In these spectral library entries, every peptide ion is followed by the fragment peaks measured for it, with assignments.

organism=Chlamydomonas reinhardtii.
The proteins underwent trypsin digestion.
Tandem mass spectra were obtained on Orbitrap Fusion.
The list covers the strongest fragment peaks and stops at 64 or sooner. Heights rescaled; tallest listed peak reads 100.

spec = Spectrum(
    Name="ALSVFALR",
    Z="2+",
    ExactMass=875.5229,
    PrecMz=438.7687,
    peakList=[(68.105, 1), (72.081, 7, "immonium V"), (74.060, 1), (76.040, 1), (85.029, 1), (85.065, 1), (86.097, 75, "immonium L/I"), (95.050, 1), (97.065, 7), (99.044, 4), (101.060, 3), (109.065, 1), (111.080, 1), (113.060, 4), (115.075, 3), (120.081, 4, "immonium F"), (123.080, 4), (125.060, 3), (139.075, 1), (141.091, 1), (141.101, 6), (157.133, 100, "a2"), (158.092, 2, "y1-NH3"), (159.113, 17, "SV-CO internal"), (175.119, 18, "y1"), (185.128, 32, "b2"), (187.107, 6, "SV internal"), (201.122, 1, "LS internal"), (219.113, 1, "FA internal"), (253.658, 1, "y4^2"), (254.149, 13, "b3-H2O"), (271.176, 7, "y2-NH3"), (272.160, 6, "b3"), (288.202, 4, "y2"), (325.222, 5), (334.177, 4, "SVF internal"), (342.212, 3, "y3-NH3"), (353.218, 1, "b4-H2O"), (359.239, 13, "y3"), (405.213, 3, "SVFA internal"), (489.279, 5, "y4-NH3"), (506.307, 59, "y4"), (605.375, 18, "y5"), (675.391, 1), (692.407, 83, "y6"), (702.393, 4), (805.493, 1, "y7")]
)
Probability correct: 0.99

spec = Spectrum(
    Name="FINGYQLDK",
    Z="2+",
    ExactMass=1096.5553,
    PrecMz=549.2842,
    peakList=[(120.081, 38, "immonium F"), (130.086, 6, "y1-NH3"), (136.076, 8, "immonium Y"), (143.959, 6), (150.775, 6), (150.787, 9), (191.438, 6), (212.153, 6), (217.944, 6), (219.374, 6), (233.165, 100, "a2"), (261.160, 12, "b2"), (288.734, 6), (335.134, 9, "NGY internal"), (348.860, 6), (357.944, 6), (380.551, 6), (385.560, 6), (390.940, 6), (390.956, 6), (407.134, 6), (450.055, 6), (451.023, 5), (454.848, 6), (462.551, 6), (494.260, 7), (508.452, 6), (513.918, 6), (533.608, 6), (589.727, 6), (615.905, 6), (616.990, 9), (626.838, 7), (632.327, 6), (642.322, 6), (642.874, 7), (655.239, 6), (666.348, 7, "y5"), (699.873, 6), (704.883, 6), (721.251, 6), (723.366, 13, "y6"), (740.704, 6), (748.997, 6), (793.827, 7), (808.409, 6), (811.942, 6), (828.531, 6), (833.158, 6), (836.416, 8, "b7"), (837.410, 65, "y7"), (902.036, 7), (912.130, 5), (950.487, 7, "y8"), (954.175, 6), (987.322, 6), (1003.073, 7), (1016.684, 6), (1025.979, 6), (1031.567, 5), (1046.532, 7), (1064.469, 6), (1079.146, 7), (1079.570, 6)]
)
Probability correct: 0.99

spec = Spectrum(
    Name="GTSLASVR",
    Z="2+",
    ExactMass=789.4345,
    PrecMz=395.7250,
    peakList=[(59.061, 35), (60.045, 18, "immonium S"), (67.900, 17), (68.050, 28), (68.053, 35), (72.081, 27, "immonium V"), (75.056, 32), (86.097, 90, "immonium L/I"), (91.051, 20), (92.071, 17), (98.071, 19), (101.060, 22), (103.087, 25), (113.072, 22), (115.076, 20), (131.082, 22, "a2"), (169.087, 20), (175.119, 32, "y1"), (361.221, 24, "y3"), (432.256, 100, "y4"), (545.333, 21, "y5"), (632.373, 28, "y6")]
)
Probability correct: 0.99

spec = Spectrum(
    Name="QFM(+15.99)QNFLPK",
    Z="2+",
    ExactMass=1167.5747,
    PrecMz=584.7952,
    peakList=[(120.081, 17, "immonium F"), (129.102, 15, "y1-H2O"), (130.086, 7, "y1-NH3"), (136.076, 8), (147.113, 13, "y1"), (169.061, 4), (173.486, 9), (175.119, 4), (178.064, 5), (186.087, 4), (213.087, 4), (226.155, 22, "y2-H2O"), (230.129, 6), (231.113, 17), (244.165, 100, "y2"), (248.139, 8, "a2"), (249.160, 9), (276.134, 4, "b2"), (332.192, 4), (340.174, 4), (346.424, 4), (357.249, 10, "y3"), (365.218, 6), (405.159, 4, "b3-H2O"), (406.143, 20, "b3-NH3"), (415.232, 4), (423.169, 4, "b3"), (429.712, 5), (446.720, 6), (472.277, 5), (504.319, 4, "y4"), (521.513, 4), (528.251, 9), (537.213, 5, "FM(+15.99)QN internal"), (543.790, 17), (575.789, 48, "parent-H2O^2"), (587.304, 4), (597.885, 4), (606.681, 4), (618.361, 8, "y5"), (627.314, 5), (647.261, 4, "b5-H2O"), (648.245, 7, "b5-NH3"), (680.397, 4), (698.351, 9), (727.915, 7), (728.416, 7), (729.394, 5, "y6-NH3"), (730.333, 8), (735.379, 7), (746.419, 19, "y6"), (769.286, 4), (778.286, 4), (794.329, 9, "b6-H2O"), (795.311, 17, "b6-NH3"), (802.423, 8), (829.456, 5, "y7-CH4SO"), (843.416, 9), (879.420, 4), (892.431, 8), (893.454, 8, "y7"), (896.409, 4), (907.411, 16, "b7-H2O"), (1116.567, 4)]
)
Probability correct: 0.99

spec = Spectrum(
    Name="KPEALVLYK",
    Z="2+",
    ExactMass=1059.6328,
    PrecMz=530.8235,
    peakList=[(129.102, 75, "y1-H2O"), (130.086, 18, "y1-NH3"), (136.076, 53, "immonium Y"), (147.113, 44, "y1"), (150.774, 18), (150.784, 48), (150.788, 18), (150.793, 19), (169.097, 30), (171.076, 13), (175.119, 36), (199.180, 14), (223.107, 24), (226.155, 18, "b2"), (268.165, 13), (304.161, 30), (310.176, 51, "y2"), (333.725, 14), (400.555, 16), (411.223, 38, "PEAL internal"), (423.260, 28, "y3"), (447.624, 13), (466.776, 39, "y8^2"), (504.500, 15), (505.738, 14), (510.292, 27, "PEALV internal"), (516.289, 20), (521.816, 19, "parent-H2O^2"), (522.309, 60, "parent-NH3^2"), (525.610, 25), (564.688, 14), (567.786, 14), (571.080, 13), (587.324, 14), (588.370, 14), (623.377, 14, "PEALVL internal"), (638.387, 28, "b6"), (658.072, 13), (696.404, 19), (706.449, 21, "y6"), (716.367, 30), (734.444, 15, "b7-NH3"), (734.914, 14), (746.032, 14), (747.339, 13), (751.472, 42, "b7"), (763.360, 25), (786.438, 18), (791.423, 24), (801.453, 13), (809.489, 21), (835.493, 34, "y7"), (845.474, 24), (862.427, 13), (870.217, 13), (888.894, 13), (911.648, 14), (914.533, 31, "b8"), (924.950, 13), (932.544, 100, "y8"), (1020.256, 14), (1025.300, 13), (1061.968, 13), (1068.879, 13)]
)
Probability correct: 0.99

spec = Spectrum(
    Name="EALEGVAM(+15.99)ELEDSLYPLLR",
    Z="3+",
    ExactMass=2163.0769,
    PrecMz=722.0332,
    peakList=[(153.091, 6), (155.106, 5), (157.086, 6), (165.091, 6), (169.086, 22), (175.118, 18, "y1"), (179.107, 10), (195.101, 7), (197.078, 5), (201.087, 10, "b2"), (219.079, 7, "AM(+15.99) internal"), (243.133, 7, "LE internal"), (249.673, 9, "y4^2"), (277.084, 5, "M(+15.99)E internal"), (296.160, 9, "b3-H2O"), (300.153, 8, "LEG internal"), (314.168, 5, "b3"), (348.121, 10, "AM(+15.99)E internal"), (401.285, 5, "y3"), (481.316, 5, "y4-NH3"), (482.226, 6, "b5-H2O"), (498.339, 100, "y4"), (504.211, 6), (599.302, 11, "b6"), (661.404, 87, "y5"), (746.332, 7), (774.486, 25, "y6"), (850.684, 7), (861.517, 35, "y7"), (934.321, 7), (946.424, 22, "b9"), (976.548, 49, "y8"), (1087.561, 9, "y9-H2O"), (1105.582, 42, "y9")]
)
Probability correct: 0.99